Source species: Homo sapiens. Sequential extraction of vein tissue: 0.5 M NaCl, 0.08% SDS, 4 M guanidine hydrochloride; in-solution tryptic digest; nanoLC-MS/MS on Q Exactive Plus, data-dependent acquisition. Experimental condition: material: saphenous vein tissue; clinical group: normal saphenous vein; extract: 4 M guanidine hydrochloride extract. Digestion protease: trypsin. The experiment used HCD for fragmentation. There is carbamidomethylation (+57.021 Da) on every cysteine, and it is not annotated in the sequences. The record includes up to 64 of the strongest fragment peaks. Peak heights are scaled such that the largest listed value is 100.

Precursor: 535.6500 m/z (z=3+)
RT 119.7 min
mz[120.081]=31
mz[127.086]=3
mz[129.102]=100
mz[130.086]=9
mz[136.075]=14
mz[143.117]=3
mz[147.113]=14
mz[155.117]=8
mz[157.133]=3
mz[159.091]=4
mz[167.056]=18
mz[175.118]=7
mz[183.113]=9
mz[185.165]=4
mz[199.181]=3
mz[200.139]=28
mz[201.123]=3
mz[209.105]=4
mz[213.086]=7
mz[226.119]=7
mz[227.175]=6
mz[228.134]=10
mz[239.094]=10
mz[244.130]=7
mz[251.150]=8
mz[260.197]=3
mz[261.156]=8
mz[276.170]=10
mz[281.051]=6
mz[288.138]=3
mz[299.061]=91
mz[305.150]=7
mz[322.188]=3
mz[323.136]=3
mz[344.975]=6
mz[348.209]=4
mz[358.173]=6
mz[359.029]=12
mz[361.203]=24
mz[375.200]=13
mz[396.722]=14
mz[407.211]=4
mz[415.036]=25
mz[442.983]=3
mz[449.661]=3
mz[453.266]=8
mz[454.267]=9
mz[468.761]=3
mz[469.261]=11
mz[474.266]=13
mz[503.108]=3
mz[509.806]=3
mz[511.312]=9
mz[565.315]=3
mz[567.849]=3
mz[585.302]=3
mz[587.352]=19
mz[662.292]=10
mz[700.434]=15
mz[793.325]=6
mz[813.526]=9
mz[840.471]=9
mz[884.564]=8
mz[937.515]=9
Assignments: 147.113 is y1, 261.156 is y2, 375.200 is y3, 474.266 is y4, 587.352 is y5, 700.434 is y6, 813.526 is y7, 884.564 is y8, 511.312 is y9^2, 567.849 is y10^2, 228.134 is b2, 361.203 is b6^2, 396.722 is b7^2, 453.266 is b8^2, 509.806 is b9^2, 129.102 is y1-H2O, 130.086 is y1-NH3, 244.130 is y2-NH3, 358.173 is y3-NH3, 200.139 is a2, 322.188 is internal-LHA
Rank 1: NLKN[+0.9840]LHALILVNNK, probability 80%; or N[+0.9840]LKNLHALILVNNK, probability 10%
The fragments leave the site open.
Protein match: Decorin (DCN, P07585); Measured neutral mass: 1603.928 Da